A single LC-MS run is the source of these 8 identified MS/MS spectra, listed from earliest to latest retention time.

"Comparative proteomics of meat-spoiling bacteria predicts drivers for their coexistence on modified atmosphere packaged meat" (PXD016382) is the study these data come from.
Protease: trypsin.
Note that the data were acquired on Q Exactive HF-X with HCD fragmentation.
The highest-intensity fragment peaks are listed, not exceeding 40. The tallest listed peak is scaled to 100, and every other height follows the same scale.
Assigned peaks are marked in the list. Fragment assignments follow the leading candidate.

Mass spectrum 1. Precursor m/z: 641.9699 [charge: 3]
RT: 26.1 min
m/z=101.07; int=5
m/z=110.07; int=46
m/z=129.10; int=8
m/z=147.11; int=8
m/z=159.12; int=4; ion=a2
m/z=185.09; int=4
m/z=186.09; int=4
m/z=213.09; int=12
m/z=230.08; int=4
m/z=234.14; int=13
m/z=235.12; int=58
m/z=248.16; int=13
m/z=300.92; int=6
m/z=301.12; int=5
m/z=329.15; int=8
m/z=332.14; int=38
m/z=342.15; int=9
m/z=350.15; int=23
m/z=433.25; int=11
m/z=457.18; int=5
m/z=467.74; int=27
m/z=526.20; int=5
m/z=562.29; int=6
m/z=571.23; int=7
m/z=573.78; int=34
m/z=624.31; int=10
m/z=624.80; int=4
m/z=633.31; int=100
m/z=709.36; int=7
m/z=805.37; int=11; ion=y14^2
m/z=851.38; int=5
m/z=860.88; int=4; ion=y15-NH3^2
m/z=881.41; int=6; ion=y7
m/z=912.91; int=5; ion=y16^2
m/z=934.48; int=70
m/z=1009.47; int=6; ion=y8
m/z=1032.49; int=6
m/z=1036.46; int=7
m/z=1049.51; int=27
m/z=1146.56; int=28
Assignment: VSQGNENSVQGC[Carbamidomethyl]EMTKR [90%]
Elemental formula: C74H126N26O30S2

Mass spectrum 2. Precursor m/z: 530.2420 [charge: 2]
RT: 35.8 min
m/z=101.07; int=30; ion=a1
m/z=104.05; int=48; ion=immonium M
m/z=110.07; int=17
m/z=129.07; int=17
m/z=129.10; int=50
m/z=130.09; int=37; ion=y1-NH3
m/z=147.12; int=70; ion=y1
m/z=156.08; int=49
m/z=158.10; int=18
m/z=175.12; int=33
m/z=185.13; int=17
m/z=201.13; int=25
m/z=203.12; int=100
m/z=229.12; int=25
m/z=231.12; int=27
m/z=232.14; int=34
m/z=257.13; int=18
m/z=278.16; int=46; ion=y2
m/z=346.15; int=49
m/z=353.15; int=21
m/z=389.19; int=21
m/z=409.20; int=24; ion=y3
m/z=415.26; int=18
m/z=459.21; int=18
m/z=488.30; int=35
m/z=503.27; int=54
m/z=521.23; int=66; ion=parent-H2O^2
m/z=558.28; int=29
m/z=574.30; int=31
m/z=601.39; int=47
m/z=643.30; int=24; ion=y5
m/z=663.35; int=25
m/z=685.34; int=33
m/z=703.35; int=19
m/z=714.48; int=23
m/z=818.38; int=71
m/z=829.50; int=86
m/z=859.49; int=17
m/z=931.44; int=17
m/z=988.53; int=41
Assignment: QSSNSFMMK [99%]
Elemental formula: C43H70N12O15S2

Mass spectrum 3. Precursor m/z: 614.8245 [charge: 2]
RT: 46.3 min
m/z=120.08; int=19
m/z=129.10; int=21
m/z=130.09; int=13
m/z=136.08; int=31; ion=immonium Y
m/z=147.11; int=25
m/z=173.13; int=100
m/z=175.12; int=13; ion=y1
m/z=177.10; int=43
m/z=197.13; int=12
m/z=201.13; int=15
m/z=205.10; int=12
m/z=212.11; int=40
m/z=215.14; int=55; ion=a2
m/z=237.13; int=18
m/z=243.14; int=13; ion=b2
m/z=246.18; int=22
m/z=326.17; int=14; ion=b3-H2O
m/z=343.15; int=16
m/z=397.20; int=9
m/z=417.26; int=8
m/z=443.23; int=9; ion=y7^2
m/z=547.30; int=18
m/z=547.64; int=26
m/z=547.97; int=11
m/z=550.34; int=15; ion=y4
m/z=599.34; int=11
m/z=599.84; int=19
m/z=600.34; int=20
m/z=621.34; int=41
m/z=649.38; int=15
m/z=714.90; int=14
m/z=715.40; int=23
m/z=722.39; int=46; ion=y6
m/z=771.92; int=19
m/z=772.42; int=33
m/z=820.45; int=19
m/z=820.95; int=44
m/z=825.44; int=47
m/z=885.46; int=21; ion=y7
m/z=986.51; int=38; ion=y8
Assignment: EITYGDVIYR [99%]
Elemental formula: C56H85N13O18

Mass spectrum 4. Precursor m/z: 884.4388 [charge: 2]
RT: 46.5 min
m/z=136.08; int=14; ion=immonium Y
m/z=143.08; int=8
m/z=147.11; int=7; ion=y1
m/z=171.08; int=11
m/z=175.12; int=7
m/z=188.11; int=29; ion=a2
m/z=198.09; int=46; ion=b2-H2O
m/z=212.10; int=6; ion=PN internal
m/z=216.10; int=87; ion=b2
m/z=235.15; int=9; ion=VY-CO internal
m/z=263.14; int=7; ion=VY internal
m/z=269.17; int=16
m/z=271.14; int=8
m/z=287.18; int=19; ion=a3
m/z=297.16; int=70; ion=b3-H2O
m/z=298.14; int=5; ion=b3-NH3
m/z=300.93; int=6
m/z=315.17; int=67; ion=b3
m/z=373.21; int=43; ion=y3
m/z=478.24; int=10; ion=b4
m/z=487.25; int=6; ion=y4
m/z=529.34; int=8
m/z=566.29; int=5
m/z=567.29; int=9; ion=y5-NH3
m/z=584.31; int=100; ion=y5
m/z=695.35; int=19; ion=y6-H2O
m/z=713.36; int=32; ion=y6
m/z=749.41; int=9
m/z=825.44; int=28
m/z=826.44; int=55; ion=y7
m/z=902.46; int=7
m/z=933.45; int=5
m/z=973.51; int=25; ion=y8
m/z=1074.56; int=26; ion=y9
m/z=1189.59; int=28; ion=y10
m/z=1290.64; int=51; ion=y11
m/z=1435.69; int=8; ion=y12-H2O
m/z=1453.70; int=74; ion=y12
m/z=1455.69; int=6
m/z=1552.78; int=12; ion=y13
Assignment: NTVYTDTFIEPNPEK [99%]
Elemental formula: C79H118N18O28

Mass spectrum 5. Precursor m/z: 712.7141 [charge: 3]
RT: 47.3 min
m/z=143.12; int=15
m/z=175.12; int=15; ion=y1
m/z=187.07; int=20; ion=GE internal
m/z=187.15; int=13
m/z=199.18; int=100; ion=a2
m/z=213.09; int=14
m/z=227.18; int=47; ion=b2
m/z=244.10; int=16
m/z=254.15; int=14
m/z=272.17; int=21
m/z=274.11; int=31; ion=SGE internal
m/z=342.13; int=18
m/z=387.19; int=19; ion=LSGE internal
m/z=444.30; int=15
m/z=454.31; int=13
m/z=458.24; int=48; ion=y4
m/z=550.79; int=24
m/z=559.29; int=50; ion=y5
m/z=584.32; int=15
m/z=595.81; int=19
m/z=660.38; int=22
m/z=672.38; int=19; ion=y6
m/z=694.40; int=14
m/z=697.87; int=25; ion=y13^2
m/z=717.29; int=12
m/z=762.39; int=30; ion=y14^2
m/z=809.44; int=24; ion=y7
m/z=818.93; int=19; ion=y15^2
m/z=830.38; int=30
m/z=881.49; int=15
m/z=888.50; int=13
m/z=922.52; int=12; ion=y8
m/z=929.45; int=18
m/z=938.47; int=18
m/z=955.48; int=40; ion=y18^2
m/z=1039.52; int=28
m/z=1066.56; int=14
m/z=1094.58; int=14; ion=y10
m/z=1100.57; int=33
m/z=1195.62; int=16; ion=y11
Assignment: ILSGEIEAQTGDIHITPGER [99%]
Elemental formula: C91H150N26O33

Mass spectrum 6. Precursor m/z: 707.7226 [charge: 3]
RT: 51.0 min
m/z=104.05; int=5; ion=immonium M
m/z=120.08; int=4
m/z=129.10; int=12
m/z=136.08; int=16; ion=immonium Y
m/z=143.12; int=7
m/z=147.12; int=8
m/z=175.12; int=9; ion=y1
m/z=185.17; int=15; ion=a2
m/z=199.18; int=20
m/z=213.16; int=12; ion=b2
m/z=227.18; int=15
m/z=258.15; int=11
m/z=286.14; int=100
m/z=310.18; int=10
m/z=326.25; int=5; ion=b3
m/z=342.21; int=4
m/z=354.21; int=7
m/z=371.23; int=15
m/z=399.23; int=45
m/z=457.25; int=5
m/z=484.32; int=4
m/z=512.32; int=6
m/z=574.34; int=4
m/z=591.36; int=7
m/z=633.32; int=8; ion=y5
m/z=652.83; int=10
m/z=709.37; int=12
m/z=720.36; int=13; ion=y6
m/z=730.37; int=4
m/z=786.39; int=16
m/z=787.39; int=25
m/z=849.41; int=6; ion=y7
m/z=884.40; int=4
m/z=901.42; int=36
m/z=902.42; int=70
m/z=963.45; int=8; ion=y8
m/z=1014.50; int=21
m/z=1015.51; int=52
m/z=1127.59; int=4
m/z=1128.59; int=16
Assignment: VLLVKPLTYMNESGQC[Carbamidomethyl]IR [90%]
Elemental formula: C93H157N25O27S2
Probably mixed in: GDILIDGGNTFYK [z=2] - y1 147.12, b3 286.14, y2 310.18, b4 399.23, y3 457.25, b5 512.32, y7 786.39, y8 901.42, y9 1014.50, y10 1127.59

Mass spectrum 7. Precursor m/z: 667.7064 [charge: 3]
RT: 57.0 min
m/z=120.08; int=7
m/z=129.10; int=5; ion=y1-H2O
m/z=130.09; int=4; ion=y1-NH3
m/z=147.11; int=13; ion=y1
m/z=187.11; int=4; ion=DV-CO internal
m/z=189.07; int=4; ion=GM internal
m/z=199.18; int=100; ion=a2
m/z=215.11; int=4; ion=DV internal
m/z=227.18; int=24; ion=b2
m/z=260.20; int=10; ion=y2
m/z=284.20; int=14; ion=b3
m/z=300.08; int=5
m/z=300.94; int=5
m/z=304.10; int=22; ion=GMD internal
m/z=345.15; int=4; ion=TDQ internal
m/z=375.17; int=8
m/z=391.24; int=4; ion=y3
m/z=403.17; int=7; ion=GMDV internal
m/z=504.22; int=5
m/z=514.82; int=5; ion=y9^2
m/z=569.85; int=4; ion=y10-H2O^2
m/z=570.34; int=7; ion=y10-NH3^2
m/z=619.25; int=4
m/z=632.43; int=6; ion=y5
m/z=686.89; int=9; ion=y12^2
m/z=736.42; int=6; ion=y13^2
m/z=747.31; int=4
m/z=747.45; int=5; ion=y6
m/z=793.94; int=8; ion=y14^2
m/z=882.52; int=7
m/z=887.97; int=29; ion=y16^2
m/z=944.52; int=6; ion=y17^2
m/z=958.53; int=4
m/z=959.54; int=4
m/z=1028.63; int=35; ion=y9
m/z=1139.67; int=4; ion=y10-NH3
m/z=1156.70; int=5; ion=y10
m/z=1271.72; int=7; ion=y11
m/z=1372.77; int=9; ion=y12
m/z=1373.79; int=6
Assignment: IIGMDVTDQPALDKLMIK [99%]
Elemental formula: C88H153N21O27S2

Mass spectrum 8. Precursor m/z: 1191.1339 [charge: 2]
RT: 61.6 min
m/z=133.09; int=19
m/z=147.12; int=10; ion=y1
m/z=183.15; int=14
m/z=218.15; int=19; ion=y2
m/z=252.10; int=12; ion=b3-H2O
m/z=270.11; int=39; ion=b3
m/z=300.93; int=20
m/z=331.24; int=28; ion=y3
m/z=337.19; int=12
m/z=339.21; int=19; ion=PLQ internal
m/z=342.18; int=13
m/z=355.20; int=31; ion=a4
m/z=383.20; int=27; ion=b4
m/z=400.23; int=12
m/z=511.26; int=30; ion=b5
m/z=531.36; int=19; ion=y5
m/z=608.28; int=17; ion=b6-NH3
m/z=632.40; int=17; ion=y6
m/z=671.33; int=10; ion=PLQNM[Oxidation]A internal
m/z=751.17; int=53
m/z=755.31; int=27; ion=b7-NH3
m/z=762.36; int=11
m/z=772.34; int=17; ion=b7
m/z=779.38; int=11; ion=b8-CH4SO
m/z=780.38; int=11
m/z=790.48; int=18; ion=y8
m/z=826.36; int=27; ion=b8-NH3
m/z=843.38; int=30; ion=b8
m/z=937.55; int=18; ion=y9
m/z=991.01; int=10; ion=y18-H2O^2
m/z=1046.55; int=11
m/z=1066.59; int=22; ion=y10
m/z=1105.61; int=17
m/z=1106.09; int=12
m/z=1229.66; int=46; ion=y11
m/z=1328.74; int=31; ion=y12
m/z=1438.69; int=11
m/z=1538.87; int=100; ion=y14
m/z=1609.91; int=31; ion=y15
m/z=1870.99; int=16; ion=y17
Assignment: DGPLQNM[Oxidation]APIVYEFSATSIIAK [90%]
Elemental formula: C107H169N25O34S